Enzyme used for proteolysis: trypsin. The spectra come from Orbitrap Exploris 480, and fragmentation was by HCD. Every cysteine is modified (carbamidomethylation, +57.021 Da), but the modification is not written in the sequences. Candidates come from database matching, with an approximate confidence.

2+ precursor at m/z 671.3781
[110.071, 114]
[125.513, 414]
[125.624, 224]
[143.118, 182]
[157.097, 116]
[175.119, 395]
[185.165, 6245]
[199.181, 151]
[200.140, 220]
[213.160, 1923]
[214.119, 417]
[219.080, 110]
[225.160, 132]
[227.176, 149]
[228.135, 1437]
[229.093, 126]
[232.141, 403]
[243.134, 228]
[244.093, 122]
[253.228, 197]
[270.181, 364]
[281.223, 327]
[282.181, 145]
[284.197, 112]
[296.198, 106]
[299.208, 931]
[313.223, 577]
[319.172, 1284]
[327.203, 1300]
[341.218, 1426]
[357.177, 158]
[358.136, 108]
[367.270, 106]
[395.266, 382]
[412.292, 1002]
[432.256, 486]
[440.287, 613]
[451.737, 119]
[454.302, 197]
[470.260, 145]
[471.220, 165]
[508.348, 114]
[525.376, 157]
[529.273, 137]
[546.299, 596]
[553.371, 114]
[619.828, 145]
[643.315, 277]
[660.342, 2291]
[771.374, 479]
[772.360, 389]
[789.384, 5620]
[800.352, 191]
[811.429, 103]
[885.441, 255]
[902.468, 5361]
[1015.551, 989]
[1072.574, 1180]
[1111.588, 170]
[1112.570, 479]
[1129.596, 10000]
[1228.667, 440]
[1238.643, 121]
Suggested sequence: LVGGLIENNISGR (confidence 99%)
Modified residues: none
Chemical formula: C57H100N18O19
Precursor error: +0.3 ppm
Explained intensity: 93%
Bonds covered: 12 of 12
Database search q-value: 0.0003
Neutral mass: 1340.742 Da
Peak annotations:
y11 1129.596
a2 185.165
y7 789.384
y8 902.468
y6 660.342
b2 213.160
internal NI 228.135
internal GGLI 341.218
b4 327.203
y3 319.172
y10 1072.574
a5 412.292
y9 1015.551
a4 299.208
b5 440.287
y5 546.299
y4 432.256
y7-H2O 771.374
y11-NH3 1112.570
y12 1228.667
internal VGG 214.119
y2 232.141
y1 175.119
y7-NH3 772.360
b3 270.181
y6-NH3 643.315
y8-NH3 885.441
internal IE 243.134
internal NI-CO 200.140
y11-H2O 1111.588
internal IENN 471.220
internal IEN 357.177
a6 525.376
internal LI-CO 199.181
internal LI 227.176
internal LIEN 470.260
y5-NH3 529.273
internal NN 229.093
internal EN 244.093
y8^2+ 451.737
internal VG 157.097
b6 553.371
internal GLI 284.197
internal ENN 358.136